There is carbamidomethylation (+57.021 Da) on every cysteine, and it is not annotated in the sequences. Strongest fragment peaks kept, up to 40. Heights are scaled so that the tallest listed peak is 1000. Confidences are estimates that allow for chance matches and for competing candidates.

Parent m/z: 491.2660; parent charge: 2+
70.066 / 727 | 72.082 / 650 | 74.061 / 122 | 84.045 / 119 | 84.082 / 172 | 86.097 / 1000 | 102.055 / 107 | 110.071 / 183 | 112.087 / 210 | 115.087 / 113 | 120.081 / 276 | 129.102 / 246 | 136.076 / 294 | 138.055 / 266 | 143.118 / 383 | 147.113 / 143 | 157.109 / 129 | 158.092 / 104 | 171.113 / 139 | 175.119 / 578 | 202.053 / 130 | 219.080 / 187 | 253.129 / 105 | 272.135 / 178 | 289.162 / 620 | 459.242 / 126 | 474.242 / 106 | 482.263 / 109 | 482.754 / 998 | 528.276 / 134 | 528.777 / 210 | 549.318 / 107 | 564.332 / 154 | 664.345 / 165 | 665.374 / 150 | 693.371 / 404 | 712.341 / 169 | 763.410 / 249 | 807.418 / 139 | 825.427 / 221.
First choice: RLFFENR
How sure: 99%
Other candidates: none close
Chemical formula: C45H68N14O11
Precursor mass error: -1.8 ppm
Backbone bonds with an ion: 5 of 6
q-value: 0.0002
Source protein: C-type cytochrome (F7D13_14950, A0ABX6ELD8)
Protein positions: 69-75
Precursor neutral mass: 980.517 Da
Annotation: 175.119: y1 | 289.162: y2 | 712.341: y5 | 825.427: y6 | 564.332: b4 | 693.371: b5 | 807.418: b6 | 157.109: y1-18 | 158.092: y1-17 | 272.135: y2-17 | 665.374: a5 | 482.263: prec-18^2 | 482.754: prec-17^2 | 84.045: imm E-18 | 86.097: imm L/I | 102.055: imm E | 112.087: imm R-17 | 120.081: imm F

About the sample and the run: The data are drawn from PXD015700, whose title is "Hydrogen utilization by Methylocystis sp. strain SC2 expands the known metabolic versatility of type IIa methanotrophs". Material from Methylocystis hydrogenophila was analysed. The sample: strain: SC2; material: cells. Digestion was done with trypsin. The peptides were measured on Q Exactive.